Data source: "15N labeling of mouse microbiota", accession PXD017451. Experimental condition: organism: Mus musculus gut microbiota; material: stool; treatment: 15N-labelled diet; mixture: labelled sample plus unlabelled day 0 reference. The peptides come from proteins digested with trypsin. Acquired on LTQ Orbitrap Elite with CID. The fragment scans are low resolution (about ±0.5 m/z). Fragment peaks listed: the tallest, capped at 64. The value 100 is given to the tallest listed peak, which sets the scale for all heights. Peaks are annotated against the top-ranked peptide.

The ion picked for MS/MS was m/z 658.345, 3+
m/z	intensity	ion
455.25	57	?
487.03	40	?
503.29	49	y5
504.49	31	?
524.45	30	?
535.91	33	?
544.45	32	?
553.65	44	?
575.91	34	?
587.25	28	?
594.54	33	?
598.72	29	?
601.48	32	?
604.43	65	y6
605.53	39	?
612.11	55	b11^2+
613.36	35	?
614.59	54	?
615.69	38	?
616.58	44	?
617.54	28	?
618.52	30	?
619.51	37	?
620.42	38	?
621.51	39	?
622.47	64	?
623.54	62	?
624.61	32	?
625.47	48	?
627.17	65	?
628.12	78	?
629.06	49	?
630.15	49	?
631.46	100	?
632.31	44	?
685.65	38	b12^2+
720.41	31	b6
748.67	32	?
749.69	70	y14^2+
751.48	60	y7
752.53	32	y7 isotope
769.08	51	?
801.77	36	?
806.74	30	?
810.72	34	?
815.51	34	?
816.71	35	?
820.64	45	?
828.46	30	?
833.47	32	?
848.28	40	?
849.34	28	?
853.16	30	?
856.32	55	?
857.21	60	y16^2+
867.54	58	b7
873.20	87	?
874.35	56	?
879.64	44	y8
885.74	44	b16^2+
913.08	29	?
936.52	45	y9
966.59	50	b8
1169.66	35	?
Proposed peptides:
1. FLSQPFFVAGQFTGLEGK: 0.99
Mods: none; Formula: C95H137N21O25; Intensity explained: 25%; Bonds covered: 11 of 17; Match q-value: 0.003